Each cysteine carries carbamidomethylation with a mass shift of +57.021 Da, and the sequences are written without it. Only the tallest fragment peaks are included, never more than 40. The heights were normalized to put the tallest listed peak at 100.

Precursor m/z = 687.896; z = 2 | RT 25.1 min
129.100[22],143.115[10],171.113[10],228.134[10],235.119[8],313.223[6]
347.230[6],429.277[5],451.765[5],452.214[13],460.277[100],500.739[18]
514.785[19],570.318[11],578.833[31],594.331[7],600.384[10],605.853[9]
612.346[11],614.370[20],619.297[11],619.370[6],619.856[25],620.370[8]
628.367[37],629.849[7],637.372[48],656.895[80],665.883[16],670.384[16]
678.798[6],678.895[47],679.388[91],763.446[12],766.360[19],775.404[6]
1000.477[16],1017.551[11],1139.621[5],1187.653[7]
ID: VAGIDRYPRKVT
Assignment confidence: 0.99
Modifications: none; Share of listed intensity explained: 59%; Bonds covered: 8 of 11; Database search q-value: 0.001; Protein's organism: Homo sapiens; Residues the ladder does not order: V1-A2, I4-D5, P8-R9
Peaks accounted for: 460.277 y7^2+ | 679.388 parent-17^2+ | 678.895 parent-18^2+ | 628.367 b11^2+ | 578.833 b10^2+ | 619.856 b11-17^2+ | 514.785 b9^2+ | 763.446 y6 | 612.346 b6 | 570.318 b10-17^2+ | 1017.551 y8-17 | 600.384 y5 | 171.113 b2 | 228.134 b3 | 143.115 a2 | 629.849 y11-17^2+ | 1187.653 y10-17 | 594.331 b6-18 | 775.404 b7 | 347.230 y3 | 1139.621 b10-17 | 451.765 y7-17^2+

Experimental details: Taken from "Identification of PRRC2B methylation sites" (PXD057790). Organism(s): Homo sapiens. The peptides result from digestion with chymotrypsin. Mass spectrometer Q Exactive, fragmentation HCD.